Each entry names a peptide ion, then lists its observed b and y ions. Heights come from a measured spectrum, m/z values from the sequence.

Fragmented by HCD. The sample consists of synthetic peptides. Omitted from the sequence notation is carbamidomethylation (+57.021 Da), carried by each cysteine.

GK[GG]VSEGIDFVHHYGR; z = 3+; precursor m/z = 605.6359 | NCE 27
175.12 300 <y1>
232.14 300 <y2>
266.63 200 <y4++>
300.17 2000 <b2>
335.16 700 <y5++>
395.20 800 <y3>
399.24 1700 <b3>
458.23 700 <y7++>
486.27 200 <b4>
515.75 400 <y8++>
532.26 1500 <y4>
572.29 400 <y9++>
600.80 1899 <y10++>
615.31 500 <b5>
665.32 1700 <y11++>
669.32 1801 <y5>
708.84 9600 <y12++>
758.37 10000 <y13++>
768.39 600 <y6>
900.44 300 <b8>
915.46 600 <y7>
1030.49 900 <y8>
1200.59 400 <y10>

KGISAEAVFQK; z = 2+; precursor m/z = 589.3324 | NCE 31
147.11 4782 <y1>
186.12 1631 <b2>
275.17 3479 <y2>
299.21 3370 <b3>
329.18 652 <b7++>
378.72 652 <b8++>
386.24 761 <b4>
422.24 5977 <y3>
452.25 326 <b9++>
457.28 1087 <b5>
521.31 1304 <y4>
586.32 1848 <b6>
592.35 2391 <y5>
657.36 3044 <b7>
721.39 1848 <y6>
756.43 10000 <b8>
792.43 2391 <y7>
879.46 6741 <y8>
903.49 5977 <b9>
992.54 2391 <y9>
1031.55 3262 <b10>
1049.56 8477 <y10>

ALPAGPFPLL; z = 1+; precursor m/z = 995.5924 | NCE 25
342.24 1899 <y3>
353.22 200 <b4>
410.24 200 <b5>
489.31 200 <y4>
507.29 300 <b6>
586.36 1300 <y5>
643.38 1899 <y6>
654.36 2100 <b7>
714.42 200 <y7>
751.41 200 <b8>
811.47 10000 <y8>
864.50 1300 <b9>
924.56 100 <y9>

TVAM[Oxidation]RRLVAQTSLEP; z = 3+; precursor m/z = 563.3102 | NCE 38
116.07 10000 <y1>
201.12 700 <b2>
507.80 700 <b9++>
571.83 700 <b10++>
622.35 500 <b11++>
635.37 200 <y11++>
665.87 2800 <b12++>
722.41 1100 <b13++>
786.93 1700 <b14++>

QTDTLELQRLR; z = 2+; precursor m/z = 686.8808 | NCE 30
175.12 2400 <y1>
288.20 800 <y2>
343.23 400 <y5++>
514.81 10000 <y8++>
572.33 1200 <y9++>
622.85 800 <y10++>
685.45 800 <y5>
1085.56 400 <b9>
1198.64 800 <b10>